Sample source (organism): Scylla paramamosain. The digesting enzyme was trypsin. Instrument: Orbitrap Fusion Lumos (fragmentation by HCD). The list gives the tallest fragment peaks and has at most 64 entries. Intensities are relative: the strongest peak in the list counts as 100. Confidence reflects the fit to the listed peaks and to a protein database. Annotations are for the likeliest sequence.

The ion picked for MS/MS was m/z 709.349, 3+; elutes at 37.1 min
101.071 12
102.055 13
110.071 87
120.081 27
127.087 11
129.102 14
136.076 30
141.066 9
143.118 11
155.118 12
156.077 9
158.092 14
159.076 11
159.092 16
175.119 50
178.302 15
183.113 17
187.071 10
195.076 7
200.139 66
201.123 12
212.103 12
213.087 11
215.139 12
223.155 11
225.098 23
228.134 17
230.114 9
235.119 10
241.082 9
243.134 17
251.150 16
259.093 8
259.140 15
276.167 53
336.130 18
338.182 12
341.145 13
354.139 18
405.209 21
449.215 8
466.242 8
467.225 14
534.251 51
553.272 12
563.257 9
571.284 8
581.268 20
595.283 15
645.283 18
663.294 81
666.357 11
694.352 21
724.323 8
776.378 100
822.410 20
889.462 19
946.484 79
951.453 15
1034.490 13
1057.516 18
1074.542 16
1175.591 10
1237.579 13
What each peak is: imm Q 101.071 | imm E 102.055 | imm H 110.071 | y1-NH3 158.092 | y1 175.119 | a2 200.139 | TQ-H2O internal 212.103 | LE-CO internal 215.139 | HL-CO internal 223.155 | SH internal 225.098 | b2 228.134 | TQ internal 230.114 | EE-H2O internal 241.082 | LE internal 243.134 | HL internal 251.150 | EE internal 259.093 | y2-NH3 259.140 | y2 276.167 | ESH-H2O internal 336.130 | SHL internal 338.182 | ESH internal 354.139 | y3 405.209 | SHLQ internal 466.242 | b8-H2O++ 467.225 | y4 534.251 | a5 553.272 | b5-H2O 563.257 | b5 581.268 | y5-H2O 645.283 | y5 663.294 | a6 666.357 | b6 694.352 | y6 776.378 | b7 822.410 | y7 889.462 | y8 946.484 | b8 951.453 | b9-H2O 1034.490 | y9-NH3 1057.516 | y9 1074.542 | y10 1175.591 | b11 1237.579
Assignment: NLESHLQETQGLLEEETR
Confidence: 99%
PTMs: none
Explained intensity: 79%
From protein: Myosin motor domain-containing protein (O3P69_018921, A0AAW0SHC1)
Observed mass: 2125.025 Da
Order not shown by the fragments: N1-L2, E3-H5